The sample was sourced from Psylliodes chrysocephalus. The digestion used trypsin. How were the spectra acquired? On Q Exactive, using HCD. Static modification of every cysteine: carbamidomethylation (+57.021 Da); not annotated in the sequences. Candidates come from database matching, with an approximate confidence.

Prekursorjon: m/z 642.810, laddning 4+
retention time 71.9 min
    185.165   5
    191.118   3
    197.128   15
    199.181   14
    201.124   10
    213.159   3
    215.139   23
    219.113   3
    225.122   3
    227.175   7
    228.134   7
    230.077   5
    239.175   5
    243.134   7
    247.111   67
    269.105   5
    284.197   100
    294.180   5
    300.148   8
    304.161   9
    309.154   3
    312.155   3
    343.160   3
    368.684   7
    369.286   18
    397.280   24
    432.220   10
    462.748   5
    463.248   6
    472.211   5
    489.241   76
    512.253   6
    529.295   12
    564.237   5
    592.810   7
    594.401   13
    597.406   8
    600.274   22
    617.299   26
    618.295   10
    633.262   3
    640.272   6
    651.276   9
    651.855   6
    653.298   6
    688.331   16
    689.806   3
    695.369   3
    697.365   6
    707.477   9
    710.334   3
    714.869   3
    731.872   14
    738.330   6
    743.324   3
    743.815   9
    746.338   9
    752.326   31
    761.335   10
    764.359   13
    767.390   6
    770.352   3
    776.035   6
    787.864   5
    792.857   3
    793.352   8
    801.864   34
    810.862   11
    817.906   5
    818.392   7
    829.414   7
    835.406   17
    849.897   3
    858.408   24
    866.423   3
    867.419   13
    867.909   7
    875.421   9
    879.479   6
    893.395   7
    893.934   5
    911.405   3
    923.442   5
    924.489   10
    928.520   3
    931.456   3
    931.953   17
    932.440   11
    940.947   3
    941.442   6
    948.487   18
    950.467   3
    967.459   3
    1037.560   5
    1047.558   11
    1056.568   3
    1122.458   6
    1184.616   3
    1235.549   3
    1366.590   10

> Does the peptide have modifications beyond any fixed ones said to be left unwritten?
No modification to report.

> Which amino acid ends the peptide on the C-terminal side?
Arginine, R.

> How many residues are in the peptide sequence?
Residue count: 22.

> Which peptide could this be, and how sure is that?
ELSDHSIENDIMHVIFAQGQER
Estimated confidence: almost certain, 99%
Next best: n/a

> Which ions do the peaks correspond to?
489.24 y(4)+, 801.86 b(14)-H2O++, 752.33 b(13)-H2O++, 617.30 y(5)+, 858.41 b(15)-H2O++, 215.14 a(2)+, 600.27 y(5)-NH3+, 948.49 y(8)+, 835.41 y(7)+, 688.33 y(6)+, 764.36 b(7)-H2O+, 867.42 b(15)++, 932.44 b(16)-NH3++, 1047.56 y(9)+, 810.86 b(14)++, 432.22 y(3)+, 761.34 b(13)++, 1366.59 b(12)-H2O+, 201.12 int LS, 651.28 b(6)-H2O+, 304.16 y(2)+, 300.15 y(5)-H2O++, 893.40 b(8)-H2O+, 592.81 y(10)++, 829.41 y(14)++, 243.13 b(2)+, 776.04 y(20)+++, 1122.46 b(10)-H2O+, 941.44 b(16)++ 13C, 472.21 y(4)-NH3+, 269.11 int MH, 185.17 int VI-CO, 230.08 int ND, 564.24 b(5)-H2O+, 893.93 y(15)++, 219.11 int FA, 931.46 y(8)-NH3+, 312.16 b(3)-H2O+, 309.15 y(5)++, 225.12 b(2)-H2O+, 714.87 y(12)++, 950.47 y(16)++, 911.41 b(8)+, 213.16 int VI, 191.12 int FA-CO, 967.46 b(17)-H2O++, 940.95 b(16)++, 1184.62 y(10)+, 343.16 int NDI, 1235.55 b(11)-H2O+

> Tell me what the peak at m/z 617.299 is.
m/z 617.299: y(5)+, the last 5 residues (QGQER), charge 1+.

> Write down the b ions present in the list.
b2, b8, b13, b14, b15 and b16.